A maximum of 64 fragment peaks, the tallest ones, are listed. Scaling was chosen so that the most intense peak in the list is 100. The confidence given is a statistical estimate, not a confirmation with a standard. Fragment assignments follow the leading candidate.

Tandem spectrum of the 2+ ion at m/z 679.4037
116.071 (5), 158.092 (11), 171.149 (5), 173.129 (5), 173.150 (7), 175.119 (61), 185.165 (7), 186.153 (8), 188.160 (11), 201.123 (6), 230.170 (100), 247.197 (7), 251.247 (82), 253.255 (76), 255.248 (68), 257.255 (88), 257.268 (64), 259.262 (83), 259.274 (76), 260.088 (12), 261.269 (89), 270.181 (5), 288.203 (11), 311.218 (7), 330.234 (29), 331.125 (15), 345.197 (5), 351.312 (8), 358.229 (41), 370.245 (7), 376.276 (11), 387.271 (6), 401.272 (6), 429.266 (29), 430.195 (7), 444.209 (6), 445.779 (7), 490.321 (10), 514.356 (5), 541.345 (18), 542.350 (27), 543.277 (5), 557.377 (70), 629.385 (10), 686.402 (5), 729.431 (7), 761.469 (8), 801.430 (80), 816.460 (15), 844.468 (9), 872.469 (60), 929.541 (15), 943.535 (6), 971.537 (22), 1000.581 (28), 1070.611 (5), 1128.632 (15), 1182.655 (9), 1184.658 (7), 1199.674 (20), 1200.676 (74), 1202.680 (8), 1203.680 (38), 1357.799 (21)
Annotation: 175.119: y1 +R, 288.203: y2 +I, 387.271: y3 +V, 557.377: y5 +AV, 729.431: y7 +GD, 816.460: y8 +S, 929.541: y9 +L, 1000.581: y10 +A, 358.229: b1 +(tmt)-Q, 429.266: b2 +A, 542.350: b3 +L, 629.385: b4 +S, 686.402: b5 +G, 801.430: b6 +D, 872.469: b7 +A, 971.537: b8 +V, 1070.611: b9 +V, 158.092: y1-NH3, 370.245: y3-NH3, 330.234: a1, 401.272: a2, 514.356: a3, 844.468: a7, 943.535: a8, 1357.799: p, 260.088: int. SGD, 270.181: int. AVV, 331.125: int. SGDA, 230.170: intact tag
Sequence: (tmt)-QALSGDAVVIR (99%)
Elemental formula: C56[13C]4H105N16[15N]O18; Backbone bonds with an ion: 10 of 10; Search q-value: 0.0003; Source protein: Staphylococcal nuclease domain-containing protein 1 (MGAL_10B092222A, A0A8B6CGD1); Taxon: Mytilus galloprovincialis; Observed mass: 1356.793 Da; Order not shown by the fragments: none

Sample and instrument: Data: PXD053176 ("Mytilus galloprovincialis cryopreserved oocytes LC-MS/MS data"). Organism(s): Mytilus galloprovincialis. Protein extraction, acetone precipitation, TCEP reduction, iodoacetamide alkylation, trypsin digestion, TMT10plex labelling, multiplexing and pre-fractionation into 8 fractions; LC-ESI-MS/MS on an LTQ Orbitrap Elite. Sample details: material: oocytes; multiplexed conditions: seawater control, DMSO 1.5 M, ethylene glycol 1.5 M, each cryoprotectant with flash freezing or monitored slow freezing; fraction: 4. Proteins were subjected to digestion with trypsin. Recorded on LTQ Orbitrap Elite.